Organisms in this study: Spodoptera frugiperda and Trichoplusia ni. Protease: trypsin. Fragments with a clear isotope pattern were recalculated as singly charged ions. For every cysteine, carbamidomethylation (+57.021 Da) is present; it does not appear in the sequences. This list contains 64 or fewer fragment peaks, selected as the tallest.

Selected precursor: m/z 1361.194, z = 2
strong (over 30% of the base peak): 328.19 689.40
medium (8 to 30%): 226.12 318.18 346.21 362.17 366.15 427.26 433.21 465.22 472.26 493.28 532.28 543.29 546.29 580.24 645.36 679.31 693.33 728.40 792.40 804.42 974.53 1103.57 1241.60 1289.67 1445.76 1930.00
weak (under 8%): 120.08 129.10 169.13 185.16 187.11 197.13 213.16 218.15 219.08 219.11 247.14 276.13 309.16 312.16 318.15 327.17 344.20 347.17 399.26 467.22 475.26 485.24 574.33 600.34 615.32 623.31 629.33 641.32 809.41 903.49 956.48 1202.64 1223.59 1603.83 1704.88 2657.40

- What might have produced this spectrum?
    VIDVFAM(ox)PQTGTGVSVEAVDPVFQAK, probability 99%

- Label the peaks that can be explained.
  120.08 is immonium F, 129.10 is y1-H2O, 169.13 is int(PV-CO), 185.16 is a2, 187.11 is int(VS), 197.13 is int(PV), 213.16 is b2, 218.15 is y2, 219.08 is int(AM(ox)), 219.11 is int(FA), 226.12 is int(PQ), 247.14 is int(VF), 276.13 is int(FQ), 309.16 is int(PQT-H2O), 312.16 is int(VDP), 318.18 is int(VFA), 327.17 is int(PQT), 328.19 is b3, 344.20 is int(PVF), 346.21 is y3, 347.17 is int(FQA), 362.17 is int(DVF), 366.15 is int(FAM(ox)), 427.26 is b4, 433.21 is int(DVFA), 465.22 is int(VFAM(ox)), 472.26 is int(PVFQ), 475.26 is int(IDVF), 485.24 is int(PQTGT), 493.28 is y4, 543.29 is int(PVFQA), 574.33 is b5, 645.36 is b6, 689.40 is y6, 728.40 is b7-CH4SO, 792.40 is b7, 804.42 is y7, 903.49 is y8, 974.53 is y9, 1103.57 is y10, 1202.64 is y11, 1289.67 is y12, 1445.76 is y14, 1603.83 is y16, 1704.88 is y17, 1930.00 is y19

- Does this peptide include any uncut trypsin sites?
  The peptide contains none.

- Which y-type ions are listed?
  y2, y3, y4, y6, y7, y8, y9, y10, y11, y12, y14, y16, y17 and y19.

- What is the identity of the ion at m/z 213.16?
  Ion b2 is the peak at m/z 213.16: the first 2 residues (VI), charge 1+.

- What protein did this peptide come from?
  26S proteasome non-ATPase regulatory subunit 14 (LOC118281829, A0A2H1VXS1, Spodoptera frugiperda), residues 70 to 95.